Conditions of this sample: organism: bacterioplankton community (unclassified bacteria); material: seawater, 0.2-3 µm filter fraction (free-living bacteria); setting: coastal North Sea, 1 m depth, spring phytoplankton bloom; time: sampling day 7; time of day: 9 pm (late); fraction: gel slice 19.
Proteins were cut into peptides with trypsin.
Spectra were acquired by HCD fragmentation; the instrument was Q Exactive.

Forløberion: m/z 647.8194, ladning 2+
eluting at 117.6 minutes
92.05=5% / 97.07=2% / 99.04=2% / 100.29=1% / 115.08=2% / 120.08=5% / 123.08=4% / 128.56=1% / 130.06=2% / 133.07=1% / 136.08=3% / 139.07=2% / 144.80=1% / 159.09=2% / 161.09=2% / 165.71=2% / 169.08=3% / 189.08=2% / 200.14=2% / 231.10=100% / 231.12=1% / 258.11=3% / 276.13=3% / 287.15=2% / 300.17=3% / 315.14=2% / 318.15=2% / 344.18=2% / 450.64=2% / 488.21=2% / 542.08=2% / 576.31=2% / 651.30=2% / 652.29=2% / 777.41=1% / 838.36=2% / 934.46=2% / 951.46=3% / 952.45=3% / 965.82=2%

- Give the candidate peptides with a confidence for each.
  TSSTFQWLIPD (confidence 0.98)

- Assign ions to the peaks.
  231.10 → y2
344.18 → y3
189.08 → b2
652.29 → b6
838.36 → b7
951.46 → b8
258.11 → b3-H2O
161.09 → a2
276.13 → internal FQ
300.17 → internal WL
120.08 → Imm-F
159.09 → Imm-W

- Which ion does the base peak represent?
  The peak at m/z 231.10 is y2: the last 2 residues (PD), charge 1+.